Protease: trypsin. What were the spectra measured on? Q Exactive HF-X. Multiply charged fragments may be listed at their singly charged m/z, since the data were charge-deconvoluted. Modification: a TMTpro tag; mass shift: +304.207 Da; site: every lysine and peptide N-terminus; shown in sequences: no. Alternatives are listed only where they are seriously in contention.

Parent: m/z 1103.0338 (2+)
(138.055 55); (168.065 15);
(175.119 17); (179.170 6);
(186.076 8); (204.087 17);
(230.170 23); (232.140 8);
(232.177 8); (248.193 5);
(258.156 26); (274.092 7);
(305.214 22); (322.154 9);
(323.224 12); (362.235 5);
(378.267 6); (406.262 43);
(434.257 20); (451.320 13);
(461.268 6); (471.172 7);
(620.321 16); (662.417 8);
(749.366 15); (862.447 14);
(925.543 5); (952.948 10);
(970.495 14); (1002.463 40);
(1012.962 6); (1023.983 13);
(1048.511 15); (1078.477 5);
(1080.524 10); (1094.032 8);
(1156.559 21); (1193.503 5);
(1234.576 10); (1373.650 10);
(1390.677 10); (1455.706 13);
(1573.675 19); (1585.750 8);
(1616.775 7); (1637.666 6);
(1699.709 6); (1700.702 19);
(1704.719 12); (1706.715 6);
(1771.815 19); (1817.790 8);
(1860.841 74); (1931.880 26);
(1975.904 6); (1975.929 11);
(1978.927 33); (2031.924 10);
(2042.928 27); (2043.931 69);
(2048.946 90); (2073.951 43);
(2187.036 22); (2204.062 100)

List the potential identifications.
EGEELGEGERPEEDAAAL 90%

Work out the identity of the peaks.
b1 = 434.257 | b3 = 620.321 | b4 = 749.366 | b5 = 862.447 | b7 = 1048.511 | b9 = 1234.576 | b10 = 1390.677 | b12 = 1616.775 | b14 = 1860.841 | b15 = 1931.880 | b17 = 2073.951 | b10-NH3 = 1373.650 | a1 = 406.262 | precursor-H2O++ = 1094.032 | internal-PEED = 471.172 | tag ion = 305.214

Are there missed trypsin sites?
None were missed.

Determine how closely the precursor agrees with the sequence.
Expected m/z 1103.0275; deviation +5.7 ppm.

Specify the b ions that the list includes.
b1, b3, b4, b5, b7, b9, b10, b12, b14, b15 and b17.